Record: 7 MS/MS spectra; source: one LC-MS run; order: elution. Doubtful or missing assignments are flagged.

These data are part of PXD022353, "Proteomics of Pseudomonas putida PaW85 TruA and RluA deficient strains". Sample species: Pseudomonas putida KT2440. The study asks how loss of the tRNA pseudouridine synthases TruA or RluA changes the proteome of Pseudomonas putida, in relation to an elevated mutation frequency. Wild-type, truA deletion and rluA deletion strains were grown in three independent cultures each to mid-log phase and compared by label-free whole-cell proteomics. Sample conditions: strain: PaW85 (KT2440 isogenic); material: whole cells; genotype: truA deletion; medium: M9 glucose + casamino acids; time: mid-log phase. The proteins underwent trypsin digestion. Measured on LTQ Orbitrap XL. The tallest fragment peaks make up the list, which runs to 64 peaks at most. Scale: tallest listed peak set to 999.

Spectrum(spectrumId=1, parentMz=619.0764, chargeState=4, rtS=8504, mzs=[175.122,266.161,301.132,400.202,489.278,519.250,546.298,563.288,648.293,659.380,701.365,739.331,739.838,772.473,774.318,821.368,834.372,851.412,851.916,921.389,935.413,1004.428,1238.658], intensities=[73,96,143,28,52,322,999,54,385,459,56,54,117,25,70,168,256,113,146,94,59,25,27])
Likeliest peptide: GKLFVEHGQEIYN[+0.9840]GQIIGLNSR (85%)
Stretches of unproven order: G1-E10, N13-Q15, L19-S21
Peaks accounted for:
ion	m/z
y1	175.122
y4	489.278
y5	546.298
y6	659.380
y7	772.473
b10(2+)	563.288
b11	1238.658
b12(2+)	701.365
b15(2+)	851.412
b15(2+) iso1	851.916

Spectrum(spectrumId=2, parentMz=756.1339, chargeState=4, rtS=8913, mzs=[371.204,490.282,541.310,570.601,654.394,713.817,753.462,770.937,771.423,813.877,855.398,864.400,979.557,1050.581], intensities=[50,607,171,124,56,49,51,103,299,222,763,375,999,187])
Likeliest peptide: KNQDIC[+57.0215]HQSTVDSLTIEAPEVIGLHSK with an M+2 precursor (90%)
Stretches of unproven order: K1-Q3, D4-D12, S13-L14, I16-A18, P19-E20, G23-K27
Peaks accounted for:
ion	m/z
y5	541.310
y6	654.394
y7	753.462
y9	979.557
y9(2+)	490.282
b3	371.204
b12(2+)	713.817
b14(2+)	813.877
b15(2+)	864.400
b15-18(2+)	855.398

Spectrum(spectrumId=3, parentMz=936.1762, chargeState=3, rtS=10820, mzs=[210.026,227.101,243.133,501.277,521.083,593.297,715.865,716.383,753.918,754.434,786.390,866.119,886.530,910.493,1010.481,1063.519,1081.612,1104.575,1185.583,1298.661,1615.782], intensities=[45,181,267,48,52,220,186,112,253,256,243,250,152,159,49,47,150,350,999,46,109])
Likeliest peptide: LELQLPHLHPSIQLPEQDAQGTLAR with an M+2 precursor (60%)
Peaks accounted for:
ion	m/z
y11	1185.583
y11(2+)	593.297
y12	1298.661
y20(2+)	1104.575
b2	243.133
b9	1081.612
b13(2+)	753.918
int(PE)	227.101

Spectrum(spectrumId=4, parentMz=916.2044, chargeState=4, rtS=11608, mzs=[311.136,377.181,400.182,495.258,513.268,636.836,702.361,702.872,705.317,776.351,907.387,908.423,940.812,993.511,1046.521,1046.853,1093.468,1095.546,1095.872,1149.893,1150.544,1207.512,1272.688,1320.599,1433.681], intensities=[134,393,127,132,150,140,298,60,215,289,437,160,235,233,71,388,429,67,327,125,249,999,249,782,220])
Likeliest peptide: NVYFC[+57.0215]SAAPAVRYPNVYGIDMPSVHELIAHNR with an M+1 precursor (55%)
Peaks accounted for:
ion	m/z
y8(2+)	495.258
y11	1272.688
y11(2+)	636.836
y12(2+)	702.361
y28(3+)	1046.521
y29(3+)	1095.546
y30(3+)	1149.893
b3	377.181
y28(3+) iso1	1046.853
y29(3+) iso1	1095.872

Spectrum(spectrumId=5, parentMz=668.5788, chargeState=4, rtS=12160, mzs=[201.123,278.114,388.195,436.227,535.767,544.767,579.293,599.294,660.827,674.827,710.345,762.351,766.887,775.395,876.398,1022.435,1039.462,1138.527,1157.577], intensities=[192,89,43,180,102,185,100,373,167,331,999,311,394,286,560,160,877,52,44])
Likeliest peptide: TRKDAQSDVSPYALVYNYYFNR with an M+1 precursor (90%)
Stretches of unproven order: T1-S10, P11-Y12, F20-R22
Peaks accounted for:
ion	m/z
y3	436.227
y4	599.294
y5	762.351
y6	876.398
y7	1039.462
y8	1138.527
b10(2+)	544.767
b12(2+)	674.827
b13(2+)	710.345
b14(2+)	766.887
y7-17	1022.435
b10-18(2+)	535.767
int(YN)	278.114

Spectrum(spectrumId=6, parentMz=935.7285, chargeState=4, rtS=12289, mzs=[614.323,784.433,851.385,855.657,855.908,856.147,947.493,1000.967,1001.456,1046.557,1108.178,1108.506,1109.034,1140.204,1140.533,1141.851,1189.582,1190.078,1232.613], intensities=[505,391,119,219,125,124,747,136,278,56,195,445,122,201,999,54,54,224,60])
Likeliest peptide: LQDATEWGKWYGQPHGAPELLKDAVYGLPEVNR with an M+2 precursor (60%)
Peaks accounted for:
ion	m/z
y5	614.323
y7	784.433
y8	947.493
y9	1046.557
y11	1232.613
b21(2+)	1189.582
b21(2+) iso1	1190.078

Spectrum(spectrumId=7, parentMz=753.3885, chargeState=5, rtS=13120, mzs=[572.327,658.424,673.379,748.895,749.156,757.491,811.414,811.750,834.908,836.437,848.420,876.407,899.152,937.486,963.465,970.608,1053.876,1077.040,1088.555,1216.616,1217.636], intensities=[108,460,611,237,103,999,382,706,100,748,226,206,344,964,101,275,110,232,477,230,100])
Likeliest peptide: LVDFKPGTTEIQ[+0.9840]PALAERWDISADGLTYTFHLR with an M+1 precursor (30%); else LVDFKPGTTEIQPALAERWDISADGLTYTFHLR with an M+2 precursor (30%)
Either deamidation, or the instrument picked a heavier isotope.
Peaks accounted for under the best match:
ion	m/z
y4	572.327
y5	673.379
y6	836.437
y7	937.486
y21(2+)	1216.616
y21(3+)	811.414
b10	1088.555
y21(3+) iso1	811.750